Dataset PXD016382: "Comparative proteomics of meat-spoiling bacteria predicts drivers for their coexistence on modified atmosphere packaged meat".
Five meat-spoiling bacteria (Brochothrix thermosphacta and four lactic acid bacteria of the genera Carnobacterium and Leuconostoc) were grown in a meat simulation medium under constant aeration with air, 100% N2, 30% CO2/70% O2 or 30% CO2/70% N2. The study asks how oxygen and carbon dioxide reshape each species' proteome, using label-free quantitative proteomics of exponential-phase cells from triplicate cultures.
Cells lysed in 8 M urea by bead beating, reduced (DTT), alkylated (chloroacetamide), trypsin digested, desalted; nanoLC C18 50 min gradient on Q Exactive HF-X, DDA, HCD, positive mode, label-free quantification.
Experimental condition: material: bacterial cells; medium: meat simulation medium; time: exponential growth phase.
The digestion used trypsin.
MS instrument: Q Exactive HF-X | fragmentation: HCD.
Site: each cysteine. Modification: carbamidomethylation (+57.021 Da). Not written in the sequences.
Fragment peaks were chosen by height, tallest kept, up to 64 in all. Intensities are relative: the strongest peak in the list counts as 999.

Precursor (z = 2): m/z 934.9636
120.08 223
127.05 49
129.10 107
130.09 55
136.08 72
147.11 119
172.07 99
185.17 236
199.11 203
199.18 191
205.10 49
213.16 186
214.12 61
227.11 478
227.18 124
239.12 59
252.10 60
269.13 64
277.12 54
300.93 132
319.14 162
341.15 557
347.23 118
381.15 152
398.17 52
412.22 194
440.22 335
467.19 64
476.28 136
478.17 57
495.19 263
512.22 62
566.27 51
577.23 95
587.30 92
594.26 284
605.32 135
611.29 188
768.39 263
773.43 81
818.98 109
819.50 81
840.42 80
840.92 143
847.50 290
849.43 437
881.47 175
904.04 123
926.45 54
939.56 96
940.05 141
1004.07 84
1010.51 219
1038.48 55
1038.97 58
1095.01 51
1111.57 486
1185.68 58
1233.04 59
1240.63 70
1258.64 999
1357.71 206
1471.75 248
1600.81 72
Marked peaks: 1258.64 [y10], 341.15 [int(NPE)], 1111.57 [y9], 227.11 [int(PE)], 849.43 [y14^2+], 440.22 [int(PENV)], 594.26 [b6-17], 495.19 [b5-17], 768.39 [y6], 1471.75 [y12], 120.08 [immonium F], 1010.51 [y8], 1357.71 [y11], 199.11 [int(PE-28)], 611.29 [b6], 881.47 [y7], 381.15 [b4-17], 840.92 [y14-17^2+], 476.28 [y4], 605.32 [y5], 147.11 [y1], 347.23 [y3], 129.10 [y1-18], 172.07 [b2], 840.42 [y14-18^2+], 1600.81 [y13], 136.08 [immonium Y], 1240.63 [y10-18], 269.13 [b3], 512.22 [b5], 214.12 [int(NV)], 252.10 [b3-17], 130.09 [y1-17], 926.45 [precursor-17^2+], 398.17 [b4]
Sequence: GNPENVFTEIYEESLK, confident
Modifications: none; Calculated mass: 1867.8840 Da; Precursor error: +15.3 ppm; Intensity explained: 70%; Bonds covered: 13 of 15; Protein: HD domain-containing protein (RAK27_08835, A0AAW9K2Q4); Residues: 152-167; Organism: Carnobacterium maltaromaticum; Precursor neutral mass: 1867.913 Da; Order not shown by the fragments: G1-N2, S14-L15